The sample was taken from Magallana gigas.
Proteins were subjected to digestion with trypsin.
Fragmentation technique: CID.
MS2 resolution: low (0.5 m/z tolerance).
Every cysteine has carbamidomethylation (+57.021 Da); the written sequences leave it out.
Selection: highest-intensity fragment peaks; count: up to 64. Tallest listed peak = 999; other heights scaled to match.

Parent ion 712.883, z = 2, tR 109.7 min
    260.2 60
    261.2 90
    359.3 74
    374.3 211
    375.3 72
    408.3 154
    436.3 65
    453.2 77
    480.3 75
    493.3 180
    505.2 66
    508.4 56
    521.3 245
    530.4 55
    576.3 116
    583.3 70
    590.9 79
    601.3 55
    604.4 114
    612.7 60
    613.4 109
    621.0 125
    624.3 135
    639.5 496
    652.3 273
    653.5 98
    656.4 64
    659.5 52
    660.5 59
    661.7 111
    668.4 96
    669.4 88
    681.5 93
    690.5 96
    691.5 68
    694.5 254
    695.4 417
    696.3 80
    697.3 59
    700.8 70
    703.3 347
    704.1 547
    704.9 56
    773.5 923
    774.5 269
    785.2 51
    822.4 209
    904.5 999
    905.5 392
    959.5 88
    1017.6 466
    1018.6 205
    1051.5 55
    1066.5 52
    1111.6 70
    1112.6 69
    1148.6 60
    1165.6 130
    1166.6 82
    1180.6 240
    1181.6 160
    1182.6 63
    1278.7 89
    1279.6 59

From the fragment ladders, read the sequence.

Precursor at m/z 712.883 and 2+, hence neutral mass 1423.751 Da.

y-ion ladder, read starting at the C-terminus, from H2O plus a proton (19.018):
y2 260.2: +241.2 = a gap (could be K/Q + L/I, in either order)
y3 359.3: +99.1 = V
y? 659.5: +300.2 = a gap (could be H + Y, or N + W, in either order)
y? 773.5: +114.0 = a gap consistent with N, or G + G
y? 904.5: +131.0 = M
y? 1017.6: +113.1 = L/I
y? 1180.6: +163.0 = Y
From: last y ion; to: whole peptide (MH+); difference: 244.2 = a gap (could be D + E, or F + P, or L/I + M, or M(+15.99) + P, in either order)

b ladder, read from the N-terminal end, beginning with a proton (1.007):
b? 408.3: +407.3 = a gap, left open
b? 521.3: +113.0 = L/I
b? 652.3: +131.0 = M
b? 1066.5: +414.2 = a gap, left open
b? 1165.6: +99.1 = V
b? 1278.7: +113.1 = L/I
How far from the last b ion to MH+ minus water? 128.0 = K/Q

Sequence with mass gaps: <gap 244.2>YLM<gap 114.0><gap 300.2>VL(K/Q). Any L could be I.

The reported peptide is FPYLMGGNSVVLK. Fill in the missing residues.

244.2: FP, 244.121 by calculation
114.0: GG, 114.043 by calculation
300.2: NSV, 300.143 by calculation
The whole peptide comes to 1423.753 Da, against 1423.751 measured.

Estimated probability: 99%
Marked peaks: y(2) (260.2), y(3) (359.3), b(3) (408.3), a(4) (493.3), b(4) (521.3), y(11)++ (590.9), a(5) (624.3), y(12)++ (639.5), b(5) (652.3), b(5) 13C (653.5), y(6) (659.5), prec-H2O++ (704.1), y(8) (773.5), y(8) 13C (774.5), y(9) (904.5), y(9) 13C (905.5), y(10) (1017.6), y(10) 13C (1018.6), b(10) (1066.5), b(11)-NH3 (1148.6), b(11) (1165.6), b(11) 13C (1166.6), y(11) (1180.6), y(11) 13C (1181.6), b(12) (1278.7), b(12) 13C (1279.6)